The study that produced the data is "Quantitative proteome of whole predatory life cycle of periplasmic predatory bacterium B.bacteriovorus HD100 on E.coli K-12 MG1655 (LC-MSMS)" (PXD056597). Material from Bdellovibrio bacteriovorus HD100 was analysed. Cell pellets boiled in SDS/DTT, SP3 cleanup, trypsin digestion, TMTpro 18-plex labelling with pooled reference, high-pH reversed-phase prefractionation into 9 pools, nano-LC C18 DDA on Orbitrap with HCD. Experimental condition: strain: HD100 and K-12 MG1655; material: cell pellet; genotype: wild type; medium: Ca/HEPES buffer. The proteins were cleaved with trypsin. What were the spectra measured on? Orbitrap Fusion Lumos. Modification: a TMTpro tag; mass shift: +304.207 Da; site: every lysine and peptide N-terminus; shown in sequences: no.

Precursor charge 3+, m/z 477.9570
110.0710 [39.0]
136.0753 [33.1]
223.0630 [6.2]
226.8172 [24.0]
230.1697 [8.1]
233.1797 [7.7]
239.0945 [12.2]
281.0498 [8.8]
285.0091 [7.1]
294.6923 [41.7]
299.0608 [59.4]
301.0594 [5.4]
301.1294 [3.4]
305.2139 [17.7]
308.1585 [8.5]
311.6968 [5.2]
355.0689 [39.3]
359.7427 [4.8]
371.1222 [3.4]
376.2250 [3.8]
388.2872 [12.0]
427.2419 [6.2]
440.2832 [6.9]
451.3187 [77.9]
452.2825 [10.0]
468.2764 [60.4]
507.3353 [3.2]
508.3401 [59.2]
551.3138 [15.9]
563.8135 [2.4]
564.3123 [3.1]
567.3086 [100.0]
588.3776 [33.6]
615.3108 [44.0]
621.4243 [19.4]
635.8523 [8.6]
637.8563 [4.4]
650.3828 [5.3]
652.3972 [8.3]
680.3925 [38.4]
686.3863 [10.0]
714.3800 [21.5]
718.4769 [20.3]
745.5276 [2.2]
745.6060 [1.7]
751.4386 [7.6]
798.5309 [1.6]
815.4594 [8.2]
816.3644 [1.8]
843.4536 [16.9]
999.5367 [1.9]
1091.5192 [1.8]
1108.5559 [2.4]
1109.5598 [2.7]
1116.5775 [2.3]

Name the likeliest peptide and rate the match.
YM[+15.9949]VPIGK
ID confidence: 99%

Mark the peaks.
imm(Y) 136.08, cleaved tag 305.21, y4++ 359.74, a1 440.28, y1 451.32, b1 468.28, y2 508.34, b2-CH4SO 551.31, b2 615.31, y3 621.42, b3-CH4SO 650.38, a3 686.39, b3 714.38, y4 718.48

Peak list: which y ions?
y1, y2, y3 and y4.

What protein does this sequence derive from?
3-methyl-2-oxobutanoate dehydrogenase (2-methylpropanoyl-transferring) (Bd0974, Q6MP89), residues 211 to 217.

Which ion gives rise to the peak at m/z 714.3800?
At m/z 714.3800 the ion is b3, which denotes the first 3 residues (YMV), charge 1+.

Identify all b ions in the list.
b1, b2 and b3.